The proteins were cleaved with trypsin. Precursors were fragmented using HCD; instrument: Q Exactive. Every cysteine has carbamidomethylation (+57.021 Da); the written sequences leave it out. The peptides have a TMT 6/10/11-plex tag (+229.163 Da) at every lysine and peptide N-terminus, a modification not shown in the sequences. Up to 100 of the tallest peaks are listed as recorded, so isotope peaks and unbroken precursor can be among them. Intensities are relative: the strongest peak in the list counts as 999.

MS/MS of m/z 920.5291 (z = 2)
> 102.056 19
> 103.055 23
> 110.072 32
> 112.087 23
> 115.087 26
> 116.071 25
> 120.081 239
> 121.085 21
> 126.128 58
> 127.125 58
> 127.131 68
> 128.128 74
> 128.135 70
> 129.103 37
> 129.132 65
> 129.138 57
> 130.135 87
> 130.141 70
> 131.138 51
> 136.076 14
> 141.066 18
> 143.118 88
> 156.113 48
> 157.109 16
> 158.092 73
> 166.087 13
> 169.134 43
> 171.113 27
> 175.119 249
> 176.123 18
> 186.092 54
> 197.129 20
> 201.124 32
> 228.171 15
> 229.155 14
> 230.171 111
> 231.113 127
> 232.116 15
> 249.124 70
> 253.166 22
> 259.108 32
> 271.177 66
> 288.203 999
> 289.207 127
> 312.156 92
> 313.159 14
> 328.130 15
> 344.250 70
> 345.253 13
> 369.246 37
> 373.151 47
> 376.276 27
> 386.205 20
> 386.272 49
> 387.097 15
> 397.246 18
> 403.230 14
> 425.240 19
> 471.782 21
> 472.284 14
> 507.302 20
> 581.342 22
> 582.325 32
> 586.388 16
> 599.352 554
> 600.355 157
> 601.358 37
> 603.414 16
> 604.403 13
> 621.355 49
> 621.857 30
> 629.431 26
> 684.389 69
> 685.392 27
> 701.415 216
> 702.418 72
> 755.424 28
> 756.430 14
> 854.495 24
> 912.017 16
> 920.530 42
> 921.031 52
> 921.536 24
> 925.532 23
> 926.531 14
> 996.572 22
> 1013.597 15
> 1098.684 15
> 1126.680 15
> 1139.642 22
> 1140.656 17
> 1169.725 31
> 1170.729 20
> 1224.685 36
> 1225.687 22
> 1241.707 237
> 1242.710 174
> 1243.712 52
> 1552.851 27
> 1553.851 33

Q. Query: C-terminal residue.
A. Arginine [R].

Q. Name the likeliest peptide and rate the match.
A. RISDAVAALDPVDLR
Chance of being right: 99%

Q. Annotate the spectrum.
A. 112.087 Imm-R-NH3, 126.128 reporter ion, 127.125 reporter ion, 127.131 reporter ion, 128.128 reporter ion, 128.135 reporter ion, 129.132 reporter ion, 129.138 reporter ion, 130.135 reporter ion, 130.141 reporter ion, 131.138 reporter ion, 143.118 internal-AV-CO, 157.109 y1-H2O+, 158.092 y1-NH3+, 169.134 internal-PV-CO, 171.113 internal-AV, 175.119 y1+, 176.123 y1+ isotope, 197.129 internal-PV, 201.124 internal-IS, 230.171 tag ion, 271.177 y2-NH3+, 288.203 y2+, 289.207 y2+ isotope, 312.156 internal-DPV, 313.159 internal-DPV isotope, 386.205 y3-NH3+, 386.272 b1+, 403.230 y3+, 425.240 internal-LDPV, 471.782 b7++, 472.284 b7++ isotope, 507.302 b8++, 581.342 y5-H2O+, 582.325 y5-NH3+, 586.388 b3+, 599.352 y5+, 600.355 y5+ isotope, 601.358 y5+ 2nd isotope, 621.355 b10++, 621.857 b10++ isotope, 684.389 b4-NH3+, 685.392 b4-NH3+ isotope, 701.415 b4+, 702.418 b4+ isotope, 755.424 b5-NH3+, 756.430 b5-NH3+ isotope, 854.495 b6-NH3+, 912.017 precursor-NH3++, 920.530 precursor++, 921.031 precursor++ isotope, 921.536 precursor++ 2nd isotope, 925.532 b7-NH3+, 926.531 b7-NH3+ isotope, 996.572 b8-NH3+, 1013.597 b8+, 1098.684 a9+, 1126.680 b9+, 1139.642 y11+, 1140.656 y11+ isotope, 1224.685 b10-NH3+, 1225.687 b10-NH3+ isotope, 1241.707 b10+, 1242.710 b10+ isotope, 1243.712 b10+ 2nd isotope, 1552.851 b13+, 1553.851 b13+ isotope

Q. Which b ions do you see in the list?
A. b1, b3, b4, b7, b8, b9, b10 and b13.

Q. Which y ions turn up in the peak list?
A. y1, y2, y3, y5 and y11.

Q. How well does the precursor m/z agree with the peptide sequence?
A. m/z (calc) = 920.5281; error = +1.1 ppm.